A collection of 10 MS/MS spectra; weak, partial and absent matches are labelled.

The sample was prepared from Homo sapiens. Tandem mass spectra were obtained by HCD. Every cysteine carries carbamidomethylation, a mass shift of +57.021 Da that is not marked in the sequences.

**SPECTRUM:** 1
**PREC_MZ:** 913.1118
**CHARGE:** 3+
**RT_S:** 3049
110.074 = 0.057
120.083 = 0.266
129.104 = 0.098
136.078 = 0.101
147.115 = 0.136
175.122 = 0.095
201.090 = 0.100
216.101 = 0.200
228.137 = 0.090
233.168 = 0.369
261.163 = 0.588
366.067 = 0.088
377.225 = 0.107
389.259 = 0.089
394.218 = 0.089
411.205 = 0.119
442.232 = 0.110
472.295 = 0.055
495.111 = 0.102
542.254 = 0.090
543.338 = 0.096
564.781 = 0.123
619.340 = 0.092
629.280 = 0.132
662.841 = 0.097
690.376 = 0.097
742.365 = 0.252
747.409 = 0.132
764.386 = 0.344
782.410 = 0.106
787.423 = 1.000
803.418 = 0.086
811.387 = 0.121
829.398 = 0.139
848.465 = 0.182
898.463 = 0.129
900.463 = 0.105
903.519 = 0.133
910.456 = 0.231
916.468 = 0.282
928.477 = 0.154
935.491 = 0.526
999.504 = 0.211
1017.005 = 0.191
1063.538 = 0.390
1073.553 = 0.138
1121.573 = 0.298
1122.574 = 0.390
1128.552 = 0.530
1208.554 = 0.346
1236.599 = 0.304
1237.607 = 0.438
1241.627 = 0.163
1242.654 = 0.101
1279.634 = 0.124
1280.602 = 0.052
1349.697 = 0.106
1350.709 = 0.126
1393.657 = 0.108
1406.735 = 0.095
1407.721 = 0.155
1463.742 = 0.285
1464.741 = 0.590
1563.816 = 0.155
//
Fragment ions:
* 175.12 = y1+ +R
* 389.26 = y3+ +TL
* 747.41 = y6+ +TQE
* 848.47 = y7+ +T
* 935.49 = y8+ +S
* 1121.57 = y9+ +W
* 1236.60 = y10+ +D
* 1349.70 = y11+ +L
* 1463.74 = y13+ +GG
* 120.08 = imm(F)
* 1122.57 = y9+ 13C
* 1237.61 = y10+ 13C
* 1350.71 = y11+ 13C
Candidate peptides:
- [+43.0058]-NSGADEIGKLFVGGLDWSTTQETLR - 60%

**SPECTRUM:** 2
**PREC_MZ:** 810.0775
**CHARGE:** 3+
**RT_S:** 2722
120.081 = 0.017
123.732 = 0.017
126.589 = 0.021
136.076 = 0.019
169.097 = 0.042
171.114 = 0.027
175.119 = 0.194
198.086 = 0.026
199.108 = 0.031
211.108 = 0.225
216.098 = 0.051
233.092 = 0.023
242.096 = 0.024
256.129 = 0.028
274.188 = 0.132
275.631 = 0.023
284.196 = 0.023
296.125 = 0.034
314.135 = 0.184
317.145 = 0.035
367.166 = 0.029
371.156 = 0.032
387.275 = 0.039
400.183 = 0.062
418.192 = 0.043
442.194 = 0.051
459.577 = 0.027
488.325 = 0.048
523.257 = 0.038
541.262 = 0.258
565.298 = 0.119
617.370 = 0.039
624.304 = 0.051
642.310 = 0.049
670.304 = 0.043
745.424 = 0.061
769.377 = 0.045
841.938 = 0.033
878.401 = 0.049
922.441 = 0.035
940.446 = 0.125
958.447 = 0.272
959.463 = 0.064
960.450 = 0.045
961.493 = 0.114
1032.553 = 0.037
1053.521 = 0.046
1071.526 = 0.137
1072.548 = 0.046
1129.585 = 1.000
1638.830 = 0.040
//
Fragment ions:
* 175.12 = y1+ +R
* 274.19 = y2+ +V
* 387.28 = y3+ +L
* 488.33 = y4+ +T
* 617.37 = y5+ +E
* 745.42 = y6+ +Q
* 961.49 = y8+ +SE
* 1032.55 = y9+ +A
* 1129.59 = y10+ +P
* 565.30 = y10++
* 670.30 = b7+
* 769.38 = b8+ +V
* 211.11 = b2-H2O+
* 642.31 = a7+
* 169.10 = internal PA
* 171.11 = internal AV
* 199.11 = internal PT
* 216.10 = internal SQ
* 256.13 = internal PAS
* 296.13 = internal PTD-H2O
* 314.14 = internal PTD
* 317.15 = internal TSQ
* 371.16 = internal PTDG
* 418.19 = internal TTSQ
* 442.19 = internal PTDGA
* 541.26 = internal PTDGAV
Candidate peptides:
- [+42.0106]-SVPTDGAVTTSQIPASEQETLVR - 99%

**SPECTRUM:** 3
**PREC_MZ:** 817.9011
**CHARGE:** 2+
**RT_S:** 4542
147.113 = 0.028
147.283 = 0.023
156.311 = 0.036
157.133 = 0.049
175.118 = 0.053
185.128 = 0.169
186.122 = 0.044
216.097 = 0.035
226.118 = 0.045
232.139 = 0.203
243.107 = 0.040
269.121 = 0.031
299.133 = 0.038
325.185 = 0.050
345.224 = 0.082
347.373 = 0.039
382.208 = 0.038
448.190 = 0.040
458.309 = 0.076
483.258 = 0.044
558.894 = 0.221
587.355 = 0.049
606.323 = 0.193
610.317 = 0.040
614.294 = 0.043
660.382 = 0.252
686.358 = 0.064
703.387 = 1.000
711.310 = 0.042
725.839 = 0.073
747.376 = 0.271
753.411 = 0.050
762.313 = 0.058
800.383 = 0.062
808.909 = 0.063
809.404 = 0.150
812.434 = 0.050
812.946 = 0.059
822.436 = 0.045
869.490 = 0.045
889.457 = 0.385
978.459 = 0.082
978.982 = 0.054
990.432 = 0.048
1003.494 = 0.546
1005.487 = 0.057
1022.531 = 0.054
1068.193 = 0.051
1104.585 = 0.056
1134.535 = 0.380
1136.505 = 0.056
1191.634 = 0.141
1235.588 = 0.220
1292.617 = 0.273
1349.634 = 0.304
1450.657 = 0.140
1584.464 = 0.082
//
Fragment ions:
* 175.12 = y1+ +R
* 232.14 = y2+ +G
* 345.22 = y3+ +L
* 458.31 = y4+ +L
* 587.36 = y5+ +E
* 747.38 = y6+ +C
* 889.46 = y8+ +AA
* 1003.49 = y9+ +N
* 1134.54 = y10+ +M
* 1235.59 = y11+ +T
* 1292.62 = y12+ +G
* 1349.63 = y13+ +G
* 1450.66 = y14+ +T
* 725.84 = y14++
* 185.13 = b2+ +LA
* 325.19 = b4-H2O+
* 382.21 = b5-H2O+
* 483.26 = b6-H2O+
* 614.29 = b7-H2O+
* 157.13 = a2+
* 808.91 = p-H2O++
* 809.40 = p-NH3++
* 216.10 = internal TGG
Candidate peptides:
- LATGGTMNAACELLGR - 99%

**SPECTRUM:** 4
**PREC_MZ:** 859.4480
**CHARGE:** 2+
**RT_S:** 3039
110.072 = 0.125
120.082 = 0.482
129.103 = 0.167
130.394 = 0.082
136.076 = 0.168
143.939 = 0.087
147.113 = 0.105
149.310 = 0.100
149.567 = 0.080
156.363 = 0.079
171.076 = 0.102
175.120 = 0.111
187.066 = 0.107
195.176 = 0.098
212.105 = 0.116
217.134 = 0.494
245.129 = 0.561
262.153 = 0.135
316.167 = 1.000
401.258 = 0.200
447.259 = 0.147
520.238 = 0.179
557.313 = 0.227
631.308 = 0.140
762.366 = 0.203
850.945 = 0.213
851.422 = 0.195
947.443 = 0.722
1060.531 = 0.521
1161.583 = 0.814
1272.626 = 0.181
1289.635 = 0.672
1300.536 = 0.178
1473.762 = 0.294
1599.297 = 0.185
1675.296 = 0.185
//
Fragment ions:
* 175.12 = y1+ +R
* 262.15 = y2+ +S
* 520.24 = y4+ +EE
* 762.37 = y6+ +LE
* 947.44 = y8+ +NA
* 1060.53 = y9+ +I
* 1161.58 = y10+ +T
* 1289.64 = y11+ +Q
* 1473.76 = y13+ +AL
* 245.13 = b2+ +PF
* 316.17 = b3+ +A
* 557.31 = b5+ +LQ
* 1272.63 = y11-NH3+
* 217.13 = a2+
* 850.95 = p-NH3++
* 120.08 = imm(F)
Candidate peptides:
- PFALQTINALEEESR - 99%

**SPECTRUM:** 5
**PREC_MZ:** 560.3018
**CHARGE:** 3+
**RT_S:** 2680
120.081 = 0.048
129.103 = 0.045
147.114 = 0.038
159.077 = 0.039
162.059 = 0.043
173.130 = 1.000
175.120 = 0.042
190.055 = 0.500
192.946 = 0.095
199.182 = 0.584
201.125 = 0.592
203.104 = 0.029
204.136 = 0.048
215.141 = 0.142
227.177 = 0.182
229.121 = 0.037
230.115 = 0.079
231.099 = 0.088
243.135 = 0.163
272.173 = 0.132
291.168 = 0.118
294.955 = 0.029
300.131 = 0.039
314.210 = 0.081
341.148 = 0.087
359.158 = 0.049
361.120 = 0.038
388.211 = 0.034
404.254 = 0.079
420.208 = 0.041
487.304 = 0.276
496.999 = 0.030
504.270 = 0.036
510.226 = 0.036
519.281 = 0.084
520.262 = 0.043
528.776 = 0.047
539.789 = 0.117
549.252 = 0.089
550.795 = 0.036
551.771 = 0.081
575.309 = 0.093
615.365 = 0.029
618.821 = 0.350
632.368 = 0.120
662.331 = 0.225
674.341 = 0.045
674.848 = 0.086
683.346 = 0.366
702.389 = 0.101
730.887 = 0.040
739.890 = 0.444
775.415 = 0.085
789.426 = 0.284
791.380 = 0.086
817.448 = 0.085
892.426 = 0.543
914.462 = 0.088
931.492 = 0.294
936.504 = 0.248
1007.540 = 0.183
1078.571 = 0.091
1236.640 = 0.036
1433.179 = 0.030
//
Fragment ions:
* 147.11 = y1+ +K
* 487.30 = y4+ +PSR
* 615.37 = y5+ +Q
* 702.39 = y6+ +S
* 789.43 = y7+ +S
* 936.50 = y8+ +F
* 1007.54 = y9+ +A
* 504.27 = y9++
* 1078.57 = y10+ +A
* 539.79 = y10++
* 575.31 = y11++ +A
* 1236.64 = y12+ +S
* 618.82 = y12++
* 683.35 = y13++ +E
* 739.89 = y14++ +I
* 201.13 = b2+ +SL
* 314.21 = b3+ +I
* 129.10 = y1-H2O+
* 674.34 = y13-H2O++
* 730.89 = y14-H2O++
* 173.13 = a2+
* 159.08 = internal SA
* 199.18 = internal LI-CO
* 215.14 = internal IE-CO
* 227.18 = internal LI
* 230.12 = internal SAA
* 243.14 = internal IE
* 359.16 = internal ESAA
* 120.08 = imm(F)
Candidate peptides:
- SLIESAAAFSSQPSRK - 99%

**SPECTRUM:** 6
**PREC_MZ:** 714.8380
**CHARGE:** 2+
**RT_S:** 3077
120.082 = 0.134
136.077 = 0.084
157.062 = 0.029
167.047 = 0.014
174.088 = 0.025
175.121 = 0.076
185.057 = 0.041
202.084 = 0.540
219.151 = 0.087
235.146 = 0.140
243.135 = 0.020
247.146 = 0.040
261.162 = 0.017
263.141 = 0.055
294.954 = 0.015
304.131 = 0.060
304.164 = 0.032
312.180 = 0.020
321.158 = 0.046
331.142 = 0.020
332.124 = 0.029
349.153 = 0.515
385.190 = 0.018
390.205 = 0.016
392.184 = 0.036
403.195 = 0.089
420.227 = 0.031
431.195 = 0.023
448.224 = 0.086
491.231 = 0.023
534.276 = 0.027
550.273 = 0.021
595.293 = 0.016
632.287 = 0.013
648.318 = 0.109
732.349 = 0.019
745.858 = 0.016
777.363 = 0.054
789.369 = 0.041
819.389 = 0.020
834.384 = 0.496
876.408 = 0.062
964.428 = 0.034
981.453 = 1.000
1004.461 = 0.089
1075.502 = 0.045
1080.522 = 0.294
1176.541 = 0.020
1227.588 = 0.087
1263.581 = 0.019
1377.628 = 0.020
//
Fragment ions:
* 175.12 = y1+ +R
* 304.16 = y2+ +E
* 534.28 = y4+ +MV
* 648.32 = y5+ +N
* 777.36 = y6+ +E
* 834.38 = y7+ +G
* 981.45 = y8+ +F
* 491.23 = y8++
* 1080.52 = y9+ +V
* 1227.59 = y10+ +F
* 202.08 = b2+ +SN
* 349.15 = b3+ +F
* 448.22 = b4+ +V
* 595.29 = b5+ +F
* 964.43 = y8-NH3+
* 185.06 = b2-NH3+
* 331.14 = b3-H2O+
* 332.12 = b3-NH3+
* 431.20 = b4-NH3+
* 174.09 = a2+
* 321.16 = a3+
* 420.23 = a4+
* 219.15 = internal FV-CO
* 247.15 = internal FV
* 120.08 = imm(F)
Candidate peptides:
- SNFVFGENMVER - 99%

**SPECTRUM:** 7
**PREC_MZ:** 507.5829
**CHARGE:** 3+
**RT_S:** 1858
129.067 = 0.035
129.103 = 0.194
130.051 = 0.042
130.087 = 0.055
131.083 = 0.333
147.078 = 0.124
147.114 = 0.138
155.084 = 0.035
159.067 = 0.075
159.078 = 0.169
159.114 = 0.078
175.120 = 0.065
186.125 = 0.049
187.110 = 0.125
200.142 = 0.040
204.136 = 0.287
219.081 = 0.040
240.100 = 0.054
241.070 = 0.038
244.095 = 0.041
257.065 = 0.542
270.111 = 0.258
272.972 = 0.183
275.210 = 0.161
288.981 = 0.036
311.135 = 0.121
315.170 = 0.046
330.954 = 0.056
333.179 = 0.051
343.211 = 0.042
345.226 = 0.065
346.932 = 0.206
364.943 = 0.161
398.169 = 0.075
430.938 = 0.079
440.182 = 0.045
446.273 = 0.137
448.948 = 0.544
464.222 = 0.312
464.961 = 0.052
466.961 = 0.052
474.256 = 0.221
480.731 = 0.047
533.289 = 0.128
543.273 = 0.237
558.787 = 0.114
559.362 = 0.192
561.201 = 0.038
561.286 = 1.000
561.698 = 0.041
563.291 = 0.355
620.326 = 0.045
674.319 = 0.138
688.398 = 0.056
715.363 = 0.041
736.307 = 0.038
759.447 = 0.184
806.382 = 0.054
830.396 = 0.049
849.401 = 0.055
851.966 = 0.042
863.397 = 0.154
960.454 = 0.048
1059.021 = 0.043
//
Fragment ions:
* 147.11 = y1+ +K
* 204.14 = y2+ +G
* 333.18 = y3+ +E
* 464.22 = y4+ +M
* 563.29 = y5+ +V
* 806.38 = y7+ +DQ
* 863.40 = y8+ +G
* 960.45 = y9+ +P
* 480.73 = y9++
* 343.21 = b3+ +RVS
* 474.26 = b4+ +M
* 561.29 = b5+ +S
* 715.36 = b7+ +PG
* 830.40 = b8+ +D
* 129.10 = y1-H2O+
* 130.09 = y1-NH3+
* 186.13 = y2-H2O+
* 187.11 = y2-NH3+
* 315.17 = y3-H2O+
* 674.32 = y6-NH3+
* 543.27 = b5-H2O+
* 533.29 = a5+
* 270.11 = internal PGD
* 398.17 = internal PGDQ
Candidate peptides:
- RVSMSPGDQVMEGK - 99%

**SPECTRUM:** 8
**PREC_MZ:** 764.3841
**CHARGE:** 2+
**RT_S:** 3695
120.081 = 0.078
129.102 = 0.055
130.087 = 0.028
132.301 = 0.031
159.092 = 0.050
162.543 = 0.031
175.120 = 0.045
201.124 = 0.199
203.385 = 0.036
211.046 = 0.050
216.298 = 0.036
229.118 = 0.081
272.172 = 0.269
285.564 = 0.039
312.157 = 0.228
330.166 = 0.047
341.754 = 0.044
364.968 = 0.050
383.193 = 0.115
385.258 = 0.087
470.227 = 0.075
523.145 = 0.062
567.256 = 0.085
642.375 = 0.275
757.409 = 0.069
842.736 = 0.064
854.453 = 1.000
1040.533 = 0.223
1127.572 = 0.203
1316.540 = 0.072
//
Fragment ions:
* 175.12 = y1+ +R
* 272.17 = y2+ +P
* 385.26 = y3+ +L
* 642.38 = y5+ +WA
* 757.41 = y6+ +D
* 854.45 = y7+ +P
* 1040.53 = y8+ +W
* 1127.57 = y9+ +S
* 229.12 = b2+ +DL
* 330.17 = b3+ +T
* 312.16 = b3-H2O+
* 383.19 = b4-H2O+
* 470.23 = b5-H2O+
* 201.12 = a2+
* 159.09 = imm(W)
Candidate peptides:
- DLTASWPDWALPR - 99%

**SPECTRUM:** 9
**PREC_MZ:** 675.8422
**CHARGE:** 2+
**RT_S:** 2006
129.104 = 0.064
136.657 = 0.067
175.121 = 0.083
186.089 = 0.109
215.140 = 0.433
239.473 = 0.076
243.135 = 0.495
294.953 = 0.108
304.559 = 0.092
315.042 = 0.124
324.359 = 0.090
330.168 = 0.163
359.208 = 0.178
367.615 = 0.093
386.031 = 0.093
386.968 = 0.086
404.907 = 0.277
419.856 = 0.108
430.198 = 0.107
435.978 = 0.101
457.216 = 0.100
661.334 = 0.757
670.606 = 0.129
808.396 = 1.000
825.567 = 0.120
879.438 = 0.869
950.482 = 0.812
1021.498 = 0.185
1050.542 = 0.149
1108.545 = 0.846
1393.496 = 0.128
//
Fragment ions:
* 175.12 = y1+ +R
* 359.21 = y3+ +PS
* 661.33 = y6+ +SSQ
* 808.40 = y7+ +F
* 879.44 = y8+ +A
* 950.48 = y9+ +A
* 1021.50 = y10+ +A
* 1108.55 = y11+ +S
* 243.14 = b2+ +IE
* 330.17 = b3+ +S
* 215.14 = a2+
Candidate peptides:
- IESAAAFSSQPSR - 99%

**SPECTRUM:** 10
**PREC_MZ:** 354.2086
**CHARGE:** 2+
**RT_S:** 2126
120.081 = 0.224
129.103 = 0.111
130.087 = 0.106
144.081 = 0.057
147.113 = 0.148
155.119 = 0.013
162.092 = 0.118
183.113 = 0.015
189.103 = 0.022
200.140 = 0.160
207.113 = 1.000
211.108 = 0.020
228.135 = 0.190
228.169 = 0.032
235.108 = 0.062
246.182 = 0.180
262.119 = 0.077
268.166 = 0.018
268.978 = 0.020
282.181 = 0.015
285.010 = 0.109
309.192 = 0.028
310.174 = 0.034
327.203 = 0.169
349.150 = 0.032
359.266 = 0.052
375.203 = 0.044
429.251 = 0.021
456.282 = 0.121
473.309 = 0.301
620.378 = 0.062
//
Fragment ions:
* 147.11 = y1+ +K
* 246.18 = y2+ +V
* 359.27 = y3+ +L
* 473.31 = y4+ +N
* 620.38 = y5+ +F
* 235.11 = b2+ +SF
* 349.15 = b3+ +N
* 129.10 = y1-H2O+
* 130.09 = y1-NH3+
* 228.17 = y2-H2O+
* 456.28 = y4-NH3+
* 207.11 = a2+
* 200.14 = internal NL-CO
* 228.14 = internal NL
* 262.12 = internal FN
* 327.20 = internal NLV
* 375.20 = internal FNL
* 120.08 = imm(F)
Candidate peptides:
- SFNLVK - 99%